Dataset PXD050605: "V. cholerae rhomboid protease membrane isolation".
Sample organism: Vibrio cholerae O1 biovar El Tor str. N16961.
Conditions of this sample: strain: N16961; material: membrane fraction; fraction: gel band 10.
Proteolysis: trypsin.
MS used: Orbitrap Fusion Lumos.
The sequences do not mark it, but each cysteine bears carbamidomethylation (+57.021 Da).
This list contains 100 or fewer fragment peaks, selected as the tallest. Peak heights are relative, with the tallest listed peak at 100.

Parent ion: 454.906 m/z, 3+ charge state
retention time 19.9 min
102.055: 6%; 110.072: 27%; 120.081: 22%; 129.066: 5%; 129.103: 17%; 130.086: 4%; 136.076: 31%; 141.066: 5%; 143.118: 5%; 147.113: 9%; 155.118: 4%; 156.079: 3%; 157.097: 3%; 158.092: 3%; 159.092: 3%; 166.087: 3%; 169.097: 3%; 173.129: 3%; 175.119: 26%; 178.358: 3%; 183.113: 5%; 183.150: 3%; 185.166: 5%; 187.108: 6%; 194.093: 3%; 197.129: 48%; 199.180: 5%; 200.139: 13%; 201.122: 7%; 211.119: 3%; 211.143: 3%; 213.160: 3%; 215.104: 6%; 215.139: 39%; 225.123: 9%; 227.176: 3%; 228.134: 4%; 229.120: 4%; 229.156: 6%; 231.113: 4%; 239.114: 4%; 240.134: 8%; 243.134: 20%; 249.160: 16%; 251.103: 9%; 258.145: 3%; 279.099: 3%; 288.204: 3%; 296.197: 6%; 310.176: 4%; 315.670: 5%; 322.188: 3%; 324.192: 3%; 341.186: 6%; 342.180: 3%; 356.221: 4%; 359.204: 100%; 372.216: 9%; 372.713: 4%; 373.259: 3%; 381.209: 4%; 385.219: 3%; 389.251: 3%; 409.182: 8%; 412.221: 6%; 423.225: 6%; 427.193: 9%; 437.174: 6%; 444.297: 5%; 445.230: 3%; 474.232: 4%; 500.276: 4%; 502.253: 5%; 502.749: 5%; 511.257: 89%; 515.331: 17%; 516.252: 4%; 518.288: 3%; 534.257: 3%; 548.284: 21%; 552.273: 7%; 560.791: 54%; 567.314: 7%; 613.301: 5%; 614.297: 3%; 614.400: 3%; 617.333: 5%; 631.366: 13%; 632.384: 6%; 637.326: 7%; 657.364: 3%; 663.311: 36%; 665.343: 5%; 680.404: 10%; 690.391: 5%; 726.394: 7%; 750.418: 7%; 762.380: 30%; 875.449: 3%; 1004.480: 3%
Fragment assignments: 359.204 [y3], 511.257 [y8^2+], 560.791 [y9^2+], 215.139 [a2], 136.076 [imm. Y], 175.119 [y1], 548.284 [int(DYLR)], 243.134 [b2], 372.216 [y6^2+], 225.123 [b2-H2O], 251.103 [int(DY-CO)], 552.273 [y9-NH3^2+], 726.394 [y6-NH3], 215.104 [int(VD)], 102.055 [a1], 187.108 [int(VD-CO)], 315.670 [y5^2+], 617.333 [y10^2+], 613.301 [y5-NH3], 185.166 [int(LV-CO)], 502.253 [y8-H2O^2+], 474.232 [y4], 279.099 [int(DY)], 213.160 [int(LV)], 445.230 [y7-NH3^2+], 342.180 [y3-NH3], 324.192 [b3-H2O], 1004.480 [y8-NH3], 158.092 [y1-NH3], 385.219 [int(LRD)]
Putative IDs: {"ELVDYLRDPSR": "almost certain"}
Modified residues: none
Monoisotopic mass: 1361.6939 Da
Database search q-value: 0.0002
Source protein: ATP-dependent zinc metalloprotease FtsH (ftsH, Q9KU86)
Protein positions: 170-180
Species: Vibrio cholerae
Observed mass: 1361.696 Da